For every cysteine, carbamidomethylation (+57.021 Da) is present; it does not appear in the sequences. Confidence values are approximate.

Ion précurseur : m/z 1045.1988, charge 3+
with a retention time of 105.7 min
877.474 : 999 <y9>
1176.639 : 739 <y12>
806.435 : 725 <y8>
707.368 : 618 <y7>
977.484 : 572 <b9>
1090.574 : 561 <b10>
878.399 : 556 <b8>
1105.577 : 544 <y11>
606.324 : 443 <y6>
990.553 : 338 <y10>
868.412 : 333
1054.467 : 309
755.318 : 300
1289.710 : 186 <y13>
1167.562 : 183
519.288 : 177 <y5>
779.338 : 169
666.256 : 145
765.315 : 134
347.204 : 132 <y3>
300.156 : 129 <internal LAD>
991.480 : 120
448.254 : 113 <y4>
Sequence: VLVYGDCAVIPDPTSEQLADIAVTSATTAR
How sure: 0.90
Not ruled out: nothing close
Mods: only the fixed ones; Molecular formula: C135H221N35O48S; Calculated mass: 3132.5649 Da; Share of listed intensity explained: 80%; Bonds covered: 14 of 29

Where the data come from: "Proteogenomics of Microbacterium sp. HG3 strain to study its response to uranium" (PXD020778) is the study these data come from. This one is from Microbacterium sp. The sample: strain: HG3. Digestion protease: trypsin. Recorded on Q Exactive HF.